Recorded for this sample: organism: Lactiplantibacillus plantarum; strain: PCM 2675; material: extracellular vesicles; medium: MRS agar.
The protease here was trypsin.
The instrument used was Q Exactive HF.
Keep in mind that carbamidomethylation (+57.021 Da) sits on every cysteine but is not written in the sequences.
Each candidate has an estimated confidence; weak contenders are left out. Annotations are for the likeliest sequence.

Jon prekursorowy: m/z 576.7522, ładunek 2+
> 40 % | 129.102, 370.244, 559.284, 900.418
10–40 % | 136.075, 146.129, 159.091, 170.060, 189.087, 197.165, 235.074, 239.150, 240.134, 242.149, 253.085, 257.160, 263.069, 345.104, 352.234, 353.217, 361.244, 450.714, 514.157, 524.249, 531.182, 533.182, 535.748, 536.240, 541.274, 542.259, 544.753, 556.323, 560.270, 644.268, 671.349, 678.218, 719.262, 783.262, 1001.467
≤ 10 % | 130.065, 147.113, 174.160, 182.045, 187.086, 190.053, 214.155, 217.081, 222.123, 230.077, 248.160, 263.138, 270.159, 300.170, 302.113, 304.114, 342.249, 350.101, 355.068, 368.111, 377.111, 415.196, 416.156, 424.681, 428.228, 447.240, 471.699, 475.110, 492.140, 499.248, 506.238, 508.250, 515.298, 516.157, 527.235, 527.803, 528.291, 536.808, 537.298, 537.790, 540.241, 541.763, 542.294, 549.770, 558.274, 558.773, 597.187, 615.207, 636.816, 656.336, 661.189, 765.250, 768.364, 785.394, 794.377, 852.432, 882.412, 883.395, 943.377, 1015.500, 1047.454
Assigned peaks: 253.085 y2, 368.111 y3, 597.187 y5, 783.262 y6, 257.160 b2, 370.244 b3, 556.323 b4, 671.349 b5, 785.394 b6, 900.418 b7, 450.714 b7(2+), 1047.454 b8, 189.087 y2-CH4SO, 235.074 y2-H2O, 304.114 y3-CH4SO, 350.101 y3-H2O, 533.182 y5-CH4SO, 719.262 y6-CH4SO, 765.250 y6-H2O, 239.150 b2-H2O, 240.134 b2-NH3, 352.234 b3-H2O, 353.217 b3-NH3, 768.364 b6-NH3, 882.412 b7-H2O, 883.395 b7-NH3, 342.249 a3, 544.753 p-CH4SO(2+), 345.104 internal DND, 377.111 internal NDM(+15.99), 415.196 internal IWD, 416.156 internal WDN, 428.228 internal QIW, 492.140 internal DNDM(+15.99), 531.182 internal WDND, 159.091 Imm-W
First choice: KQIWDNDM(+15.99)S
Match confidence: secure
Modifications: oxidation on M8 | Calculated mass: 1151.4917 Da | Share of listed intensity explained: 48% | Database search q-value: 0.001 | Measured neutral mass: 1151.490 Da